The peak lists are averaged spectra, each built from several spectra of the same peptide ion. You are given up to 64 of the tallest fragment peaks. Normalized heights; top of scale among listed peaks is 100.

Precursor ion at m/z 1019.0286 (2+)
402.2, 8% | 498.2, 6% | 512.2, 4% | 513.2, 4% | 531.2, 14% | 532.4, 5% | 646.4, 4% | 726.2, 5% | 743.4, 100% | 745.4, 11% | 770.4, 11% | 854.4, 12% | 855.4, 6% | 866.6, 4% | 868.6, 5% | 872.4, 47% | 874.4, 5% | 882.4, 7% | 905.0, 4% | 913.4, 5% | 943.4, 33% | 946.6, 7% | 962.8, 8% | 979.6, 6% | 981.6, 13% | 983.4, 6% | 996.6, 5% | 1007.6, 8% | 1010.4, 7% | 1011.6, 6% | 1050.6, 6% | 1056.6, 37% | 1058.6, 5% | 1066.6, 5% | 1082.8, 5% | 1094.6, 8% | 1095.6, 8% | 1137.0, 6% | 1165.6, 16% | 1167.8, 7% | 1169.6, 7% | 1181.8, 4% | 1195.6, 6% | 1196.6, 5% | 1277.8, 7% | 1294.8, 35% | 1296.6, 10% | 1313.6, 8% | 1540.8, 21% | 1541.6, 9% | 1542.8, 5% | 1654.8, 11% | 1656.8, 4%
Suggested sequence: IVAVDPEGSILAEPDELNR (high, 99%)
Theoretical neutral mass: 2036.0426 Da
Fragment ions: {"y6": 743.4, "y7": 872.4, "y9": 1056.6, "b13": 1294.8, "y8": 943.4, "b12": 1165.6, "y4": 531.2, "b10": 981.6, "y7-H2O": 854.4, "y14²⁺": 770.4, "y15": 1654.8, "y12-NH3": 1296.6, "y3": 402.2, "b11": 1094.6, "y12": 1313.6, "y10": 1169.6, "b5": 498.2, "a11": 1066.6, "y5": 646.4}

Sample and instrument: The sample was taken from Danio rerio. Ions fragmented via CID. Fragment masses are of low resolution, good to about 0.5 m/z.